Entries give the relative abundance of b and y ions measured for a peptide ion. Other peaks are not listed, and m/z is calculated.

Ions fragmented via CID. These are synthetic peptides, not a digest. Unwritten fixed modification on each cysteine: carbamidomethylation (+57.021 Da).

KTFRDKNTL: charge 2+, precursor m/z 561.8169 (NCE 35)
230.150: 3 (b2)
233.150: 8 (y2)
347.193: 4 (y3)
388.724: 3 (b6(2+))
445.746: 26 (b7(2+))
447.246: 1 (y7(2+))
475.287: 39 (y4)
496.270: 100 (b8(2+))
497.769: 47 (y8(2+))
533.319: 9 (b4)
590.314: 3 (y5)
648.346: 56 (b5)
746.416: 3 (y6)
776.441: 33 (b6)
890.484: 6 (b7)
893.484: 26 (y7)
994.532: 40 (y8)

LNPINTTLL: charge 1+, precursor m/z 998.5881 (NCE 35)
325.187: 4 (b3)
346.234: 1 (y3)
438.271: 3 (b4)
552.314: 6 (b5)
561.324: 3 (y5)
653.362: 8 (b6)
754.409: 29 (b7)
771.461: 48 (y7)
867.493: 100 (b8)
885.504: 23 (y8)

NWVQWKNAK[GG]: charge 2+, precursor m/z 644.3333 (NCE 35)
261.156: 39 (y1)
287.669: 2 (y4(2+))
301.130: 74 (b2)
332.193: 12 (y2)
400.198: 86 (b3)
421.719: 1 (b6(2+))
444.738: 7 (y6(2+))
446.236: 20 (y3)
478.741: 2 (b7(2+))
494.272: 12 (y7(2+))
514.259: 7 (b8(2+))
528.257: 22 (b4)
574.331: 65 (y4)
587.312: 81 (y8(2+))
714.336: 28 (b5)
760.410: 96 (y5)
842.431: 7 (b6)
888.469: 100 (y6)
956.474: 14 (b7)
987.537: 55 (y7)
1027.511: 44 (b8)
1173.616: 1 (y8)

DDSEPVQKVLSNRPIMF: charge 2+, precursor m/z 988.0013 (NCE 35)
297.127: 1 (y2)
447.136: 2 (b4)
507.264: 6 (y4)
556.285: 1 (b10(2+))
602.847: 2 (y10(2+))
643.257: 5 (b6)
663.365: 10 (y5)
666.876: 6 (y11(2+))
716.411: 3 (y12(2+))
734.873: 6 (b13(2+))
764.937: 100 (y13(2+))
771.316: 6 (b7)
777.408: 13 (y6)
783.400: 3 (b14(2+))
829.458: 5 (y14(2+))
839.942: 8 (b15(2+))
864.440: 54 (y7)
872.974: 92 (y15(2+))
899.411: 4 (b8)
905.462: 29 (b16(2+))
930.488: 61 (y16(2+))
977.524: 23 (y8)
998.479: 8 (b9)
1076.592: 43 (y9)
1111.563: 13 (b10)
1198.595: 2 (b11)
1204.687: 26 (y10)
1312.638: 4 (b12)
1332.746: 17 (y11)
1431.814: 2 (y12)
1468.739: 8 (b13)
1528.867: 9 (y13)

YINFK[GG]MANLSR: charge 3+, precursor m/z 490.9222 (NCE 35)
175.119: 4 (y1)
245.143: 4 (y4(2+))
262.151: 14 (y2)
277.155: 23 (b2)
280.661: 3 (y5(2+))
346.181: 8 (y6(2+))
375.235: 14 (y3)
391.198: 15 (b3)
456.226: 6 (b6(2+))
467.250: 10 (y7(2+))
538.266: 8 (b4)
540.785: 18 (y8(2+))
548.766: 4 (b8(2+))
560.315: 22 (y5)
597.806: 100 (y9(2+))
605.308: 4 (b9(2+))
654.348: 11 (y10(2+))
691.356: 18 (y6)
780.404: 4 (b5)
911.444: 2 (b6)
933.493: 2 (y7)

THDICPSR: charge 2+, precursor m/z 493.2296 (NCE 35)
175.119: 5 (y1)
239.114: 41 (b2)
262.151: 1 (y2)
354.141: 16 (b3)
359.204: 11 (y3)
374.176: 2 (y6(2+))
406.174: 2 (b7(2+))
442.706: 34 (y7(2+))
467.225: 47 (b4)
519.234: 19 (y4)
627.255: 10 (b5)
632.318: 24 (y5)
747.345: 100 (y6)
811.340: 2 (b7)

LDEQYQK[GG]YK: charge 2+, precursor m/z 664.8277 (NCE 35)
229.118: 9 (b2)
310.176: 30 (y2)
358.161: 14 (b3)
422.222: 2 (y5(2+))
486.219: 20 (b4)
550.772: 47 (y7(2+))
552.314: 68 (y3)
591.775: 2 (b8(2+))
608.286: 92 (y8(2+))
649.283: 24 (b5)
680.373: 56 (y4)
777.341: 17 (b6)
843.436: 100 (y5)
971.495: 29 (y6)
1019.479: 25 (b7)
1100.537: 11 (y7)
1182.543: 30 (b8)
1215.564: 3 (y8)

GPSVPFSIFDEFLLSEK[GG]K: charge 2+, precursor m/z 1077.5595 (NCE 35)
341.182: 2 (b4)
389.251: 11 (y2)
518.293: 4 (y3)
585.303: 2 (b6)
605.325: 31 (y4)
672.335: 1 (b7)
718.409: 17 (y5)
785.419: 7 (b8)
831.493: 12 (y6)
858.946: 2 (y13(2+))
907.472: 100 (y14(2+))
932.488: 2 (b9)
957.006: 21 (y15(2+))
978.562: 12 (y7)
1000.522: 6 (y16(2+))
1004.507: 2 (b17(2+))
1047.515: 9 (b10)
1049.049: 6 (y17(2+))
1107.604: 23 (y8)
1176.557: 1 (b11)
1222.631: 19 (y9)
1323.626: 2 (b12)
1369.700: 44 (y10)
1436.710: 3 (b13)
1482.784: 13 (y11)
1549.794: 3 (b14)
1569.816: 16 (y12)
1636.826: 2 (b15)
1716.884: 4 (y13)
1765.868: 2 (b16)
1813.937: 86 (y14)
1913.005: 1 (y15)

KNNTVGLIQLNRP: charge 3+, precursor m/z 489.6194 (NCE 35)
243.145: 1 (b2)
250.153: 5 (y4(2+))
272.172: 11 (y2)
279.156: 2 (b5(2+))
314.182: 22 (y5(2+))
357.188: 4 (b3)
364.208: 18 (b7(2+))
370.724: 31 (y6(2+))
386.215: 56 (y3)
420.751: 73 (b8(2+))
427.266: 7 (y7(2+))
455.777: 9 (y8(2+))
458.236: 9 (b4)
499.299: 55 (y4)
505.311: 2 (y9(2+))
541.322: 54 (b10(2+))
555.835: 2 (y10(2+))
557.304: 10 (b5)
598.343: 13 (b11(2+))
612.857: 4 (y11(2+))
614.326: 6 (b6)
627.357: 69 (y5)
669.878: 6 (y12(2+))
676.394: 100 (b12(2+))
727.410: 43 (b7)
740.441: 7 (y6)
840.494: 18 (b8)
910.547: 2 (y8)
968.552: 4 (b9)